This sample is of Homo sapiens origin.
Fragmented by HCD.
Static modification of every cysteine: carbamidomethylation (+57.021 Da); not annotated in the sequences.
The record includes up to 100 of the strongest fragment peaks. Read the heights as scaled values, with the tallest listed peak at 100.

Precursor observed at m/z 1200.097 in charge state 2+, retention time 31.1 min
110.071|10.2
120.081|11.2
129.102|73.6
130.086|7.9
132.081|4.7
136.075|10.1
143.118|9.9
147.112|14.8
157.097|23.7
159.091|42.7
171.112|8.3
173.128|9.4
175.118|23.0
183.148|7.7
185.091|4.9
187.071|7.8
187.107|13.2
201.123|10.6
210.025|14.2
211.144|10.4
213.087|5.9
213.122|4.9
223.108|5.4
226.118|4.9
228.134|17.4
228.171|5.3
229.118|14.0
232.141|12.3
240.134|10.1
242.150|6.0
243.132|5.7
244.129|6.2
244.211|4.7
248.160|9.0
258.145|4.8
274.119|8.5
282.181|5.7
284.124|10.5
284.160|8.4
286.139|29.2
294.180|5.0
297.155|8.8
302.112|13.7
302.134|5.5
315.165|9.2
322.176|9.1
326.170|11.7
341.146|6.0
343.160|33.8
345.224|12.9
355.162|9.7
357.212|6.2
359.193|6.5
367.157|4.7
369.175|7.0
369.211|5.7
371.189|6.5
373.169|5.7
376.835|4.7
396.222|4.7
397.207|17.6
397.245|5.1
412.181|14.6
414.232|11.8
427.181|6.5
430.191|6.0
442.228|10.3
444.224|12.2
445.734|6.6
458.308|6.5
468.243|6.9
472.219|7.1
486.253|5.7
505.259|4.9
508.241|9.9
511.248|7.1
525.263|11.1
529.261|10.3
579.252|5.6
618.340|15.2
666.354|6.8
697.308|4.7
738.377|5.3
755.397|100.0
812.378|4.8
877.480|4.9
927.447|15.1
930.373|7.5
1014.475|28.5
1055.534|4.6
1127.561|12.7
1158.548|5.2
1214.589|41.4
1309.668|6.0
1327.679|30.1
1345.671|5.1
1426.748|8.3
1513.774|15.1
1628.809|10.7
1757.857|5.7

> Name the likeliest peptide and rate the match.
1. GVADVSIEDSVISLSGDHCIIGR (confidence 0.99)

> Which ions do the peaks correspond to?
110.071	imm. H
129.102	a2
143.118	VA-CO internal
157.097	b2
171.112	VA internal
173.128	SI-CO internal
175.118	y1
187.071	AD internal
187.107	VS internal
201.123	SI internal
228.134	b3
232.141	y2
240.134	LSG-H2O internal
243.132	IE internal
258.145	LSG internal
274.119	CI internal
284.124	DVS-H2O internal
286.139	VAD internal
302.134	DVS internal
315.165	a4
343.160	b4
345.224	y3
373.169	ADVS internal
414.232	a5
442.228	b5
444.224	CIIG internal
458.308	y4
511.248	b6-H2O
529.261	b6
618.340	y5
738.377	y6-NH3
755.397	y6
927.447	y8
1014.475	y9
1127.561	y10
1214.589	y11
1309.668	y12-H2O
1327.679	y12
1426.748	y13
1513.774	y14
1628.809	y15
1757.857	y16

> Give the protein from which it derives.
Superoxide dismutase [Cu-Zn] (SOD1, P00441), residues 94 to 116.

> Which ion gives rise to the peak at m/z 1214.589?
m/z 1214.589 is y11: the last 11 residues (SLSGDHCIIGR), charge 1+.

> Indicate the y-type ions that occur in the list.
y1, y2, y3, y4, y5, y6, y8, y9, y10, y11, y12, y13, y14, y15 and y16.

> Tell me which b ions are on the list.
b2, b3, b4, b5 and b6.